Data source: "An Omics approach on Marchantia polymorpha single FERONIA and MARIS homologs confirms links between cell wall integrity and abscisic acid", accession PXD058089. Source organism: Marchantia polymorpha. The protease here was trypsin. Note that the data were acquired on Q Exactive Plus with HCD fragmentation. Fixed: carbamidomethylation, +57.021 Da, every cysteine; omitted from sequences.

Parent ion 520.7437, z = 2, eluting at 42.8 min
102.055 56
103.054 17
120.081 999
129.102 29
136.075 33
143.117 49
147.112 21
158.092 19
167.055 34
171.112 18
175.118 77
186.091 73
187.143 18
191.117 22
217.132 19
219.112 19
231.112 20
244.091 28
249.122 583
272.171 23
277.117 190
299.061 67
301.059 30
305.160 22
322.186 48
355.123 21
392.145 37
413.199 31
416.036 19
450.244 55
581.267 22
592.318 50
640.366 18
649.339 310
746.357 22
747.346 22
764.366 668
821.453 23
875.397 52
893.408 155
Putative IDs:
1. FEDGAAQFR (confidence 0.99)
Theoretical neutral mass: 1039.4723 Da
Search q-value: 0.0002
Species: Marchantia polymorpha
Residues whose order the peaks leave open: none
Peak labels: 102.055 imm(E), 120.081 imm(F), 158.092 y(1)-NH3, 175.118 y(1), 244.091 DGA internal, 249.122 a(2), 277.117 b(2), 305.160 y(2)-NH3, 322.186 y(2), 392.145 b(3), 450.244 y(3), 592.318 y(5), 649.339 y(6), 746.357 y(7)-H2O, 747.346 y(7)-NH3, 764.366 y(7), 875.397 y(8)-H2O, 893.408 y(8)